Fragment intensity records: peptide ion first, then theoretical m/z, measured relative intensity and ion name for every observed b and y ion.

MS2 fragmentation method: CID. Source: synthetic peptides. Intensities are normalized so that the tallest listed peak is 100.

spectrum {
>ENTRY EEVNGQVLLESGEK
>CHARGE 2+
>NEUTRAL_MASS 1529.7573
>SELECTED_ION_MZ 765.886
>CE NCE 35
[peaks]
259.092,6.2 b2;276.155,2.2 y2
333.177,14.0 y3;358.161,4.6 b3
388.213,0.2 y7++;420.209,55.9 y4
437.748,0.4 y8++;472.204,6.3 b4
529.225,2.5 b5;530.288,1.3 y10++
549.251,86.3 y5;587.309,11.6 y11++
636.843,24.6 y12++;657.284,9.7 b6
662.336,76.6 y6;701.365,15.4 y13++
756.352,68.8 b7;775.420,100.0 y7
869.436,16.8 b8;874.488,75.3 y8
982.520,16.6 b9;1002.547,16.2 y9
1059.568,48.7 y10;1111.563,20.0 b10
1173.611,50.0 y11;1198.595,6.8 b11
1255.616,3.7 b12;1272.679,13.2 y12
1384.659,6.6 b13
}

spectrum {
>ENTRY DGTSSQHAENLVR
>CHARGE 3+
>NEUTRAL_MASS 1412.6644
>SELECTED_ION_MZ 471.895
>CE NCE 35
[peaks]
173.056,4.2 b2;175.119,3.2 y1
194.139,0.3 y3++;251.161,1.5 y4++
274.103,24.9 b3;274.187,24.9 y2
315.682,1.7 y5++;351.201,5.1 y6++
357.146,0.5 b7++;361.135,4.1 b4
387.271,4.7 y3;392.665,0.7 b8++
419.730,7.8 y7++;448.167,56.0 b5
457.186,0.3 b9++;483.759,11.8 y8++
501.314,19.6 y4;514.207,1.3 b10++
527.275,100.0 y9++;576.226,1.0 b6
620.284,0.8 b12++;621.315,32.5 y11++
630.357,15.8 y5;649.826,3.9 y12++
701.394,12.2 y6;713.285,0.2 b7
784.322,0.1 b8;838.453,1.3 y7
913.365,0.1 b9;966.512,0.2 y8
1027.408,0.1 b10;1140.492,0.1 b11
1140.576,0.1 y10
}

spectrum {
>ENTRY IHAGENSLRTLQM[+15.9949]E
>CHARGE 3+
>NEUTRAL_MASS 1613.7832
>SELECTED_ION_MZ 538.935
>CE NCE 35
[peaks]
251.150,1.5 b2;254.629,0.1 b5++
295.096,18.5 y2;322.187,0.3 b3
355.167,1.3 b7++;379.209,0.1 b4
411.709,2.6 b8++;423.154,6.2 y3
453.739,1.7 y7++;489.759,48.3 b9++
497.255,0.7 y8++;508.251,0.5 b5
536.238,0.1 y4;540.283,0.1 b10++
554.277,0.3 y9++;596.825,23.2 b11++
622.294,0.5 b6;637.286,5.8 y5
647.309,1.4 y11++;660.855,100.0 b12++
682.827,2.8 y12++;709.326,2.7 b7
734.372,43.6 b13++;751.357,0.1 y13++
793.387,4.9 y6;822.410,0.5 b8
906.471,0.7 y7;978.512,0.1 b9
993.503,0.1 y8;1192.643,0.1 b11
}

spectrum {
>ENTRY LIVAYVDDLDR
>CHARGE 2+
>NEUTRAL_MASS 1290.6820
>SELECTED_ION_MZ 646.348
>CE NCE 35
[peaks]
227.175,31.2 b2;290.146,6.8 y2
317.146,0.2 y5++;326.244,23.0 b3
397.281,21.6 b4;403.230,5.2 y3
448.211,7.3 y7++;483.730,0.6 y8++
518.257,14.8 y4;533.264,41.5 y9++
560.344,35.6 b5;589.806,1.6 y10++
633.284,58.5 y5;659.413,16.1 b6
732.352,80.6 y6;774.440,6.7 b7
889.467,3.4 b8;895.416,97.2 y7
966.453,74.1 y8;1002.551,6.8 b9
1065.521,100.0 y9;1117.578,3.1 b10
1178.605,1.0 y10
}

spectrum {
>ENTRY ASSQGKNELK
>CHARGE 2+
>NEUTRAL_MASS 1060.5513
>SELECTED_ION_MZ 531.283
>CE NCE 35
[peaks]
159.076,3.0 b2;246.108,1.1 b3
260.197,56.9 y2;280.145,0.7 b6++
316.192,0.8 y5++;337.167,1.5 b7++
344.703,1.9 y6++;374.167,4.0 b4
389.239,10.6 y3;401.688,5.3 b8++
408.732,15.3 y7++;431.188,17.8 b5
452.248,100.0 y8++;458.230,4.0 b9++
495.764,60.0 y9++;503.282,26.5 y4
559.283,6.7 b6;631.377,10.1 y5
673.326,9.6 b7;688.399,62.4 y6
802.369,97.4 b8;816.457,13.9 y7
903.489,14.9 y8;915.453,46.9 b9
990.521,0.8 y9
}